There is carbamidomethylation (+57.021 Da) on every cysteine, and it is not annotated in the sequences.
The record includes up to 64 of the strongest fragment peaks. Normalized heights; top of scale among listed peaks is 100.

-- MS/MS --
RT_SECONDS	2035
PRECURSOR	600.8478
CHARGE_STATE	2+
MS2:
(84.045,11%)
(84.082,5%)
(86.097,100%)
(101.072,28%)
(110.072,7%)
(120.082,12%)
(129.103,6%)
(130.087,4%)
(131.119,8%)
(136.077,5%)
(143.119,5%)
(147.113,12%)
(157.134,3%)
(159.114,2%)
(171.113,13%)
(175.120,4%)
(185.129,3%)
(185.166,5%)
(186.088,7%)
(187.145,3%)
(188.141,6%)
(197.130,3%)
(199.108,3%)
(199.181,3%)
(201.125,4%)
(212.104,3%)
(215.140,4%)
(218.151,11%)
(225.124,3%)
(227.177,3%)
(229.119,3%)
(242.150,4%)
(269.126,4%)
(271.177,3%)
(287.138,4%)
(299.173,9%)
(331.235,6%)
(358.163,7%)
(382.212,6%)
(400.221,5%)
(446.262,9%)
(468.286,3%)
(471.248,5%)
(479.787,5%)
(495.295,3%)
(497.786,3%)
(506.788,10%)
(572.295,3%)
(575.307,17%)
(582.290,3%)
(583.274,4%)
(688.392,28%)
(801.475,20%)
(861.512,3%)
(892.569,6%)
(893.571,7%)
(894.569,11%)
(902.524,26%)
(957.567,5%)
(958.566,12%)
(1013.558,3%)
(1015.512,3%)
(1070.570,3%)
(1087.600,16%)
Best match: LGQTLLEDIAK (prob. 99%)
Modified residues: none
Chemical formula: C53H93N13O18
Monoisotopic mass: 1199.6762 Da
Matched intensity: 76%
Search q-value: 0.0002
From protein: Glutathione hydrolase 5 proenzyme (GGT5, F6Y100)
Protein positions: 240-250
Observed mass: 1199.681 Da
Residues whose order the peaks leave open: none
Annotated peaks:
imm(L/I): 86.097
imm(Q): 101.072
y6: 688.392
y8: 902.524
y7: 801.475
y5: 575.307
y10: 1087.600
b2: 171.113
y1: 147.113
imm(E-H2O): 84.045
y2: 218.151
y9-H2O++: 506.788
y4: 446.262
b3: 299.173
internal LED: 358.163
internal GQ: 186.088
y1-H2O: 129.103
b4-H2O: 382.212
y3: 331.235
imm(K-NH3): 84.082
a2: 143.119
b4: 400.221
internal LLED: 471.248
internal TL: 215.140
y1-NH3: 130.087
y2-NH3: 201.125
internal GQT-H2O: 269.126
internal GQT: 287.138
internal IA: 185.129
y10-NH3: 1070.570
y9-NH3: 1013.558
b5-H2O: 495.295
internal LL-CO: 199.181
internal IA-CO: 157.134
a3: 271.177
internal TL-H2O: 197.130
internal DI: 229.119
internal TL-CO: 187.145
internal LL: 227.177

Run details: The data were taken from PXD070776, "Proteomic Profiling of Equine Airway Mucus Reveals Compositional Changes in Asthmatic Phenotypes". The specimen is from Equus caballus. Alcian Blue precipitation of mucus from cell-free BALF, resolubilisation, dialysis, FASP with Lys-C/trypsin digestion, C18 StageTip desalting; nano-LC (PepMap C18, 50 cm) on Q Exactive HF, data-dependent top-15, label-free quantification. Recorded for this sample: material: airway mucus from bronchoalveolar lavage fluid; extract: Alcian Blue precipitated mucus pellet, FASP tryptic digest. Protease used: trypsin. MS2 spectra: HCD, acquired on Q Exactive HF.